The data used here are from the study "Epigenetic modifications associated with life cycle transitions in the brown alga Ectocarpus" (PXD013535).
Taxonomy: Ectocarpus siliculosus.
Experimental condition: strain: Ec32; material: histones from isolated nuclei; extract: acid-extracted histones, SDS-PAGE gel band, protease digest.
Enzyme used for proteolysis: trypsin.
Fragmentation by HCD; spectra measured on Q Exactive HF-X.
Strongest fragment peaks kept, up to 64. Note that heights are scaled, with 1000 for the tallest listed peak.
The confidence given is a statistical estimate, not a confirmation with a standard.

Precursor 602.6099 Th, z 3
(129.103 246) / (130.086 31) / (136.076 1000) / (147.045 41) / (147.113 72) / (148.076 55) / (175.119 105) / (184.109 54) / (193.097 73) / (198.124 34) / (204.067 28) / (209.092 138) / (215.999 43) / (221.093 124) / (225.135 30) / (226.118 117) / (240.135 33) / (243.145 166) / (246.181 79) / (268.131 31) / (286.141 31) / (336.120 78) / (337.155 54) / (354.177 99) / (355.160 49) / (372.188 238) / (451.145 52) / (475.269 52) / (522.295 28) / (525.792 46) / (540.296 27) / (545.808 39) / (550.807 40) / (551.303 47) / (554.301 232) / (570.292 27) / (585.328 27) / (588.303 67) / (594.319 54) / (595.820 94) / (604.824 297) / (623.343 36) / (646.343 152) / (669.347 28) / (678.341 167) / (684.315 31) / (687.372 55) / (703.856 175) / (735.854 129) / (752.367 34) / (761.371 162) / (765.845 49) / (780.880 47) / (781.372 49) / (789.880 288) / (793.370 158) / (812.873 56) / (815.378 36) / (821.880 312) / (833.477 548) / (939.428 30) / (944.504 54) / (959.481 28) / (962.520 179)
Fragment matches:
* 136.076 = Imm-Y
* 175.119 = y1
* 193.097 = a2
* 221.093 = b2
* 336.120 = b3
* 451.145 = b4
* 475.269 = y8++
* 525.792 = y9++
* 554.301 = y10++
* 595.820 = y11-H2O++
* 604.824 = y11++
* 646.343 = y12-CH4SO++
* 669.347 = y12-H2O++
* 678.341 = y12++
* 703.856 = y13-CH4SO++
* 735.854 = y13++
* 761.371 = y14-CH4SO++
* 789.880 = y15-CH4SO++
* 793.370 = y14++
* 812.873 = y15-H2O++
* 821.880 = y15++
Best hit: YGDDM[Oxidation]TGTTTTLCVRR (almost certain, 99%)
Modified residues: oxidation on M5
Precursor mass error: -0.3 ppm
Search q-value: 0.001
From protein: ferredoxin--NADP(+) reductase (Esi_0112_0005, D8LCX8)
Protein positions: 168-183
Neutral mass: 1804.808 Da
Residues whose order the peaks leave open: T9-R15